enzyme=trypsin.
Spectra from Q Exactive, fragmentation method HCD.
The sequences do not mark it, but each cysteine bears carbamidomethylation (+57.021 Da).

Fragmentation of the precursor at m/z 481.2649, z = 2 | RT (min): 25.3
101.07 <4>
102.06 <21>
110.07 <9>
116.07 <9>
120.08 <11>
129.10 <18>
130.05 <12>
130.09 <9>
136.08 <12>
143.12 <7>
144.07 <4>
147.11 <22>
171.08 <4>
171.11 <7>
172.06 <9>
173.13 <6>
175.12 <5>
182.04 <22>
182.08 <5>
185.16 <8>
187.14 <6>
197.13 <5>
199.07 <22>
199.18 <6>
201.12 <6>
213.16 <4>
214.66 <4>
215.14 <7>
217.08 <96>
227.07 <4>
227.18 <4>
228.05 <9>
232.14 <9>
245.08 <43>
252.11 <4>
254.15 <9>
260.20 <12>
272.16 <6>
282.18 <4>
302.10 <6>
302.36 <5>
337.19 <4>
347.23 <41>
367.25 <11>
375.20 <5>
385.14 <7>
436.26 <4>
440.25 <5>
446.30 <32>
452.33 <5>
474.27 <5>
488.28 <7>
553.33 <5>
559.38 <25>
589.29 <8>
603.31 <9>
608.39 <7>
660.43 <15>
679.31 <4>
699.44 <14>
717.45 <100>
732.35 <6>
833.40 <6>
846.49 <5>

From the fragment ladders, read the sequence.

Neutral precursor mass: 960.515 Da, from m/z 481.2649 at charge 2+.

y fragments, read from the C-terminus, starting with one water and one proton (19.018):
y1 147.11: +128.09 = K
y2 260.20: +113.09 = L/I
y3 347.23: +87.03 = S
y4 446.30: +99.07 = V
y5 559.38: +113.08 = L/I
y6 660.43: +101.05 = T
y7 717.45: +57.02 = G
y8 846.49: +129.04 = E
From the end of the y ladder to the whole peptide (MH+): 115.03 = possibly D

The b-ion series, read from the N-terminus, with a start of 1.007 (one proton):
b2 245.08: +244.07 = a gap (could be D + E, or M(+15.99) + P, in either order)
b3 302.10: +57.02 = G

The steps fix <115.03>EGTLVSLK, where a mass stands for residues that they leave open. Mass does not tell L from I, so L stands for either.

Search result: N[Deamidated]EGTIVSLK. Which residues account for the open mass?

Gap 115.03 -> N[Deamidated] (115.027)
Whole peptide: calculated 960.513 Da, measured 960.515.

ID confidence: 95%
Labelled peaks: 102.06 imm E | 129.10 y1-H2O | 130.09 y1-NH3 | 147.11 y1 | 173.13 int. SL-CO | 185.16 int. IV-CO | 201.12 int. SL | 213.16 int. IV | 215.14 y4-NH3²⁺ | 217.08 a2 | 227.07 b2-H2O | 228.05 b2-NH3 | 245.08 b2 | 254.15 int. GTI-H2O | 260.20 y2 | 272.16 int. GTI | 302.10 b3 | 347.23 y3 | 385.14 b4-H2O | 446.30 y4 | 559.38 y5 | 660.43 y6 | 699.44 y7-H2O | 717.45 y7 | 846.49 y8